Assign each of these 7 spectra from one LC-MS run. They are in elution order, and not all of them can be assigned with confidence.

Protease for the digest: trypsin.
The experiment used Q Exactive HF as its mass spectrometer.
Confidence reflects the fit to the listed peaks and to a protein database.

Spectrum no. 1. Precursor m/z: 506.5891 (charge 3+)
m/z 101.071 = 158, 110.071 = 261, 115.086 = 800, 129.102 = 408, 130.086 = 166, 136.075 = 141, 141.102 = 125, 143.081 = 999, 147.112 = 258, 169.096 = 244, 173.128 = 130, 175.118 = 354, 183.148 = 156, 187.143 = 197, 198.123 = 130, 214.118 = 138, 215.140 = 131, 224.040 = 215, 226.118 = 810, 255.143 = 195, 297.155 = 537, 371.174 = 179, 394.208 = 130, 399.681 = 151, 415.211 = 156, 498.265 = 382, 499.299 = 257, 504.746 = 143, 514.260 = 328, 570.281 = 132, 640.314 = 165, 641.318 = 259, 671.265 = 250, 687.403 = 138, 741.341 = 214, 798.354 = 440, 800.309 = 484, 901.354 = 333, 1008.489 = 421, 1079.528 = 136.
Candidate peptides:
* AAAPQAPLGPNDHMK, firm
Modified residues: none; Molecular formula: C65H104N20O20S; Neutral mass: 1516.745 Da
Ion assignments: y1 = 147.112, y3 = 415.211, y6²⁺ = 371.174, y7 = 798.354, y7²⁺ = 399.681, y9 = 1008.489, y9²⁺ = 504.746, y10 = 1079.528, b2 = 143.081, b3 = 214.118, y1-H2O = 129.102, y1-NH3 = 130.086, a2 = 115.086, internal-APQ = 297.155, internal-PQAP = 394.208, imm Q = 101.071, imm H = 110.071

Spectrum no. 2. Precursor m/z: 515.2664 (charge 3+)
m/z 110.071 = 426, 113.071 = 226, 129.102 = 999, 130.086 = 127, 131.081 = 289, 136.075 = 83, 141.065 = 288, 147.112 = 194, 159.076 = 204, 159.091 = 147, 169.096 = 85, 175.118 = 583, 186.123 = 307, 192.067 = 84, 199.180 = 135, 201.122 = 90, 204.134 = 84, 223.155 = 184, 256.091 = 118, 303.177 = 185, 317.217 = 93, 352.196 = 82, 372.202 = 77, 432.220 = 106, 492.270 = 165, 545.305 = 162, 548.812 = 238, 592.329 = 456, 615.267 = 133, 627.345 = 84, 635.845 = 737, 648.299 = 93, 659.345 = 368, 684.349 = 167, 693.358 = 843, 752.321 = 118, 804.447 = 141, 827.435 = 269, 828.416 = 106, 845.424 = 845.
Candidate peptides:
* GTDSSIRPQQALDR, firm
Modified residues: none; Molecular formula: C62H106N22O24; Neutral mass: 1542.777 Da
Ion assignments: y1 = 175.118, y7 = 827.435, y8²⁺ = 492.270, y9²⁺ = 548.812, y10²⁺ = 592.329, y11²⁺ = 635.845, y12²⁺ = 693.358, b2 = 159.076, y12-H2O²⁺ = 684.349, b2-H2O = 141.065, b3-H2O = 256.091, a2 = 131.081, internal-SI = 201.122
Probably co-isolated: GKWNLEQR/2 at m/z 515.78, with b2 = 186.123, y2 = 303.177, b3 = 372.202, y3 = 432.220, y4 = 545.305, y5 = 659.345, y6 = 845.424

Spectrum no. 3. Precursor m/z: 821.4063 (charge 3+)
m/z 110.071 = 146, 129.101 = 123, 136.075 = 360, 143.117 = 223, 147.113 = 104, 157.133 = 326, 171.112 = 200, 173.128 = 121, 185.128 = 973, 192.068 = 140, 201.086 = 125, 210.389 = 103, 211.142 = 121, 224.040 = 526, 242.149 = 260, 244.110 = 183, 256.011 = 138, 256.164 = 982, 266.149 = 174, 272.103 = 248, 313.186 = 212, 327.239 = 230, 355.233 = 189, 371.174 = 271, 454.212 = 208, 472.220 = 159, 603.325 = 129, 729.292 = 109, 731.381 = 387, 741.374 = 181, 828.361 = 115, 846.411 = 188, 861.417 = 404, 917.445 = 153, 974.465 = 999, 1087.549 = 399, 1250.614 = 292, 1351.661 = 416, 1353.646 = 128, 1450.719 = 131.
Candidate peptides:
* IAAVAEGEPC[+71.0371]VTYIGADGAGHYVK, good
Neutral mass: 2461.197 Da
Ion assignments: y1 = 147.113, y5 = 603.325, y7 = 731.381, y8 = 846.411, y9 = 917.445, y10 = 974.465, y11 = 1087.549, y12 = 1250.614, y13 = 1351.661, y14 = 1450.719, y16²⁺ = 861.417, b2 = 185.128, b3 = 256.164, b4 = 355.233, b8 = 741.374, y1-H2O = 129.101, a2 = 157.133, a4 = 327.239, internal-AV-CO = 143.117, internal-AV = 171.112, internal-AE = 201.086, internal-AAV = 242.149, internal-PC[+71.0371]-CO = 244.110, internal-PC[+71.0371] = 272.103, internal-AAVA = 313.186, internal-PC[+71.0371]V = 371.174, internal-PC[+71.0371]VT = 472.220, imm H = 110.071, imm Y = 136.075

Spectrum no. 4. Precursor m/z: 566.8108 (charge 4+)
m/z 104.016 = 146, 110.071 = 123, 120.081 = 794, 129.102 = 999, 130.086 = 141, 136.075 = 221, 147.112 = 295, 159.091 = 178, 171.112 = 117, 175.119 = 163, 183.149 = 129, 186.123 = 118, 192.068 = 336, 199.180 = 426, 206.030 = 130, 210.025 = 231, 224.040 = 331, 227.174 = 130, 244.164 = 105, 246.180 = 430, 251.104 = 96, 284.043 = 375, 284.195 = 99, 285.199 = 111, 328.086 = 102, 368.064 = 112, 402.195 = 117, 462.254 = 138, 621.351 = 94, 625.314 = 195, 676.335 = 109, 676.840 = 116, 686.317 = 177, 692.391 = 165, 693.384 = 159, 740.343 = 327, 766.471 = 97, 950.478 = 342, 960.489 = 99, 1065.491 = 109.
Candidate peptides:
* LIKPTVGGFTGKDPLDYTDVK, firm
Modified residues: none; Molecular formula: C104H166N24O32; Neutral mass: 2263.214 Da
Ion assignments: y1 = 147.112, y2 = 246.180, y4 = 462.254, y5 = 625.314, y6 = 740.343, y8 = 950.478, y9 = 1065.491, y12²⁺ = 676.335, b2 = 227.174, b8 = 766.471, y1-H2O = 129.102, y1-NH3 = 130.086, a2 = 199.180, internal-GK = 186.123, internal-TGKD = 402.195, imm F = 120.081, imm Y = 136.075, y12²⁺ isotope = 676.840

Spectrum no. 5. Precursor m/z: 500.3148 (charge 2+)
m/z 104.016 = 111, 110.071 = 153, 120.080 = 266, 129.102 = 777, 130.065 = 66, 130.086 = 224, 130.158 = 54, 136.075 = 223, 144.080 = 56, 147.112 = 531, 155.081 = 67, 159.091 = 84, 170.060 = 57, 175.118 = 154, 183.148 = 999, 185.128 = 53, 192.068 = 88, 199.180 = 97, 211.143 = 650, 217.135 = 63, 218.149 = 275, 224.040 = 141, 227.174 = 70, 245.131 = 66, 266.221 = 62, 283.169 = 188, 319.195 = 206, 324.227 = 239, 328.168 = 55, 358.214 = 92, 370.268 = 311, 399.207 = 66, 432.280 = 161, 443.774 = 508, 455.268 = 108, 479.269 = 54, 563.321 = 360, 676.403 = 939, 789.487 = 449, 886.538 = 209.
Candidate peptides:
* IPIIMLTAK, fair
* LPIIMLTAK, speculative
The sequence fits with Ile and with Leu.
Neutral mass: 998.615 Da
Ion assignments (first sequence): y1 = 147.112, y2 = 218.149, y3 = 319.195, y4 = 432.280, y5 = 563.321, y6 = 676.403, y7 = 789.487, y8 = 886.538, y8²⁺ = 443.774, b2 = 211.143, b3 = 324.227, y1-H2O = 129.102, y1-NH3 = 130.086, a2 = 183.148, internal-II-CO = 199.180, internal-IM-CO = 217.135, internal-II = 227.174, internal-IM = 245.131, internal-IIM = 358.214, internal-PIIM = 455.268

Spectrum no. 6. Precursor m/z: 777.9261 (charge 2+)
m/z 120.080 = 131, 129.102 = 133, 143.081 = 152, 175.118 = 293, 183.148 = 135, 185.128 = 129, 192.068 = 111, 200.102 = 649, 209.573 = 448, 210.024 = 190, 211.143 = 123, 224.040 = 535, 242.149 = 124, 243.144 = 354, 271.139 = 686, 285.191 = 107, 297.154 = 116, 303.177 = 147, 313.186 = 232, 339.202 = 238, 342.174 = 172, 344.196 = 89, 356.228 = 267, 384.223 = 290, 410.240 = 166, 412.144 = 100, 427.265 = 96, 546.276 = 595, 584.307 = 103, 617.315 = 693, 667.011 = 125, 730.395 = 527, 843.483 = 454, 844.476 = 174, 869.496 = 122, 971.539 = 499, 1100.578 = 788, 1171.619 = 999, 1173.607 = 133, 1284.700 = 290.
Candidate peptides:
* AAGALAEQLLAGWQR, firm
Modified residues: none; Molecular formula: C69H111N21O20; Neutral mass: 1553.838 Da
Ion assignments: y1 = 175.118, y2 = 303.177, y4 = 546.276, y5 = 617.315, y6 = 730.395, y7 = 843.483, y8 = 971.539, y9 = 1100.578, y10 = 1171.619, y11 = 1284.700, b2 = 143.081, b3 = 200.102, b4 = 271.139, b5 = 384.223, b7 = 584.307, a4 = 243.144, a5 = 356.228, internal-AL = 185.128, internal-QL = 242.149, internal-AGAL = 313.186

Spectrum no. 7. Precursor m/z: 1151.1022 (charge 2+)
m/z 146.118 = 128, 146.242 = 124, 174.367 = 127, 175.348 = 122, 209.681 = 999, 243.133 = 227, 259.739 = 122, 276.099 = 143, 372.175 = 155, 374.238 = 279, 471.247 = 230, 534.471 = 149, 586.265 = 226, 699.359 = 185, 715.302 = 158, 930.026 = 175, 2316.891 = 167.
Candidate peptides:
* LEEVDLIEANEAFAAQALAVGK, good
Modified residues: none; Molecular formula: C102H165N25O35; Neutral mass: 2300.190 Da
Ion assignments: y4 = 374.238, b2 = 243.133, b3 = 372.175, b4 = 471.247, b5 = 586.265, b6 = 699.359